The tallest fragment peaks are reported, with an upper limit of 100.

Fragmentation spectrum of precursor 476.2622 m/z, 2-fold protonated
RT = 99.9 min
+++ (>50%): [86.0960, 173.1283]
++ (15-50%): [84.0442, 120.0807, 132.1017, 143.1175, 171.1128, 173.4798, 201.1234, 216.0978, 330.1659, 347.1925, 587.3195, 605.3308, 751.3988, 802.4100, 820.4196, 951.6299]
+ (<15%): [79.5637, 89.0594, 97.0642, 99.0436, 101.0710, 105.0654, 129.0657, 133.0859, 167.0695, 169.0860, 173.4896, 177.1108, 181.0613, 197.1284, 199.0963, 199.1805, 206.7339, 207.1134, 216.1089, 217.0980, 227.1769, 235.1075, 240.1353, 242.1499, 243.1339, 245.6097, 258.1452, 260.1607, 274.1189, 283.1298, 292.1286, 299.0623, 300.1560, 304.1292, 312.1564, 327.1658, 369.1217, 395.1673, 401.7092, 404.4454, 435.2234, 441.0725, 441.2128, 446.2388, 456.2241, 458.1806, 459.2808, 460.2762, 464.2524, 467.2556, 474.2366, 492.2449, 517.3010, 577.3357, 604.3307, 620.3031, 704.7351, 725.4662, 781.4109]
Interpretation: SLFSGLSQL (confidence 99%)
Mods: none | Elemental formula: C43H70N10O14 | Monoisotopic mass: 950.5073 Da | Precursor error: +2.7 ppm | Cleavages seen: 7 of 8 | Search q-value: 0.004 | Protein: Puratrophin-1 (PLEKHG4, Q58EX7) | Position in protein: 262-270 | Precursor neutral mass: 950.510 Da | Residues the ladder does not order: S1-L2
Annotated peaks: 86.0960 = imm. L/I; 173.1283 = a2; 347.1925 = y3; 605.3308 = b6; 143.1175 = int(GL-CO); 132.1017 = y1; 120.0807 = imm. F; 820.4196 = b8; 751.3988 = y7; 201.1234 = b2; 216.0978 = int(SQ); 84.0442 = imm. Q-NH3; 802.4100 = b8-H2O; 587.3195 = b6-H2O; 330.1659 = y3-NH3; 171.1128 = int(GL); 474.2366 = b5-H2O; 604.3307 = y6; 242.1499 = y2-H2O; 492.2449 = b5; 274.1189 = int(FSG-H2O); 243.1339 = y2-NH3; 517.3010 = y5; 467.2556 = p-H2O 2+; 101.0710 = imm. Q; 235.1075 = int(FS); 577.3357 = a6; 260.1607 = y2; 258.1452 = int(SGL); 464.2524 = a5; 292.1286 = int(FSG); 240.1353 = int(SGL-H2O); 207.1134 = int(FS-CO); 435.2234 = b4; 460.2762 = y4; 217.0980 = int(FS-H2O)

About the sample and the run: Sample: Homo sapiens. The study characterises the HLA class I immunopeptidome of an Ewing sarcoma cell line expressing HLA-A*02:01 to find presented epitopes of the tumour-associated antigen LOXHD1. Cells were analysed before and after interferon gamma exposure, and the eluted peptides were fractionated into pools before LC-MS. Recorded for this sample: run type: fraction series; strain: SK-N-MC expressing HLA-A*02:01; material: cells; health: Ewing sarcoma; treatment: untreated; extract: HLA class I peptides (bb7.2 immunoprecipitation); fraction: 7. Was there a digestion step? No, the peptides were measured without protease treatment. For these measurements the instrument was Orbitrap Fusion.